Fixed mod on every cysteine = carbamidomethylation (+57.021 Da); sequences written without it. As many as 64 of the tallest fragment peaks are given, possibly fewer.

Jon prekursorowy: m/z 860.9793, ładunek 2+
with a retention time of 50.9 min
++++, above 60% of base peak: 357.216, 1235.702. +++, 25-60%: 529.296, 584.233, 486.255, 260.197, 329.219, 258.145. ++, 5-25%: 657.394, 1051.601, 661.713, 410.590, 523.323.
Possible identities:
1. K[Lactyl]GVEPSPSPIKPGDIK: 40%
Measured neutral mass: 1719.944 Da
Ion assignments:
y2+	260.197
y5+	529.296
y6+	657.394
y12+	1235.702
b2+	258.145
b3+	357.216
b4+	486.255
a3+	329.219
internal-PSPIK	523.323

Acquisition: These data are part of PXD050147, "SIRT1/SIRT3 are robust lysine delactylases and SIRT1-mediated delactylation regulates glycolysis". Sample from Homo sapiens. Conditions of this sample: strain: HepG2; material: cells; health: hepatoblastoma; genotype: SIRT1 knockout; extract: lysine lactylation peptide enrichment (pan anti-Kla). Proteins were cut into peptides with trypsin. Spectra were recorded on Q Exactive HF using HCD fragmentation.